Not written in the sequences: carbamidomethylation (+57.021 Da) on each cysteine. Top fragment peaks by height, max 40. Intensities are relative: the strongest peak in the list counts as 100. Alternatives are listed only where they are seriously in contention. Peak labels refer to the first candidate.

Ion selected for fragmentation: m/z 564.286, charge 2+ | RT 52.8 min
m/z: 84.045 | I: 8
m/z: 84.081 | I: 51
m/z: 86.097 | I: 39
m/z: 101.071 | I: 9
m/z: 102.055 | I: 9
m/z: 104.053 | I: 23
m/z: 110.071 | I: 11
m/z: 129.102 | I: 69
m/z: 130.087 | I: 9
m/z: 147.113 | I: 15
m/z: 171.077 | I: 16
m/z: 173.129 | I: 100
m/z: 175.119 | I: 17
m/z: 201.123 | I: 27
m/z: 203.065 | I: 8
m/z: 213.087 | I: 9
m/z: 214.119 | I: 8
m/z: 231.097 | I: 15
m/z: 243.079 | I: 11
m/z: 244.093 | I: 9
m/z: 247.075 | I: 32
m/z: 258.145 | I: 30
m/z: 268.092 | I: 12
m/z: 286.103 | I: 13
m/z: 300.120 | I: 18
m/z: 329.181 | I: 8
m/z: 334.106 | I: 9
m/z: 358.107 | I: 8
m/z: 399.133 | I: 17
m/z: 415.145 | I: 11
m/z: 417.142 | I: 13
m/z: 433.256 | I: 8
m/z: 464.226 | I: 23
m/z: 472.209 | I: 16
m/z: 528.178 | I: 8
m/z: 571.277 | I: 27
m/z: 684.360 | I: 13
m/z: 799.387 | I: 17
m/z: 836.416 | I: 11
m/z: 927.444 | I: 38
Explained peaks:
mz,ion
175.119,y1+ +R
472.209,y3+ +CH
571.277,y4+ +V
684.360,y5+ +I
799.387,y6+ +D
927.444,y8+ +GA
464.226,y8++
201.123,b2+ +SL
258.145,b3+ +G
329.181,b4+ +A
173.129,a2+
244.093,internal GAD
86.097,Imm-L/I
110.071,Imm-H
Best candidate: SLGADIVCHR 0.99
Modifications: only the fixed ones
Formula: C46H78N16O15S
Theoretical neutral mass: 1126.5553 Da
Share of listed intensity explained: 47%
Protein's organism: Nematostella vectensis
Observed mass: 1126.557 Da
Residues the ladder does not order: S1-L2, C8-H9

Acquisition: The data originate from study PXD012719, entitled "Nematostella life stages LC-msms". The sample analysed here came from Nematostella vectensis. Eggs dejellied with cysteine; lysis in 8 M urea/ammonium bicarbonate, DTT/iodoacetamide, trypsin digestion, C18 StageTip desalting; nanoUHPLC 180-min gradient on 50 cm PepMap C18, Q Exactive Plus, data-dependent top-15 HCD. Proteins were subjected to digestion with trypsin. Spectra were acquired by HCD fragmentation.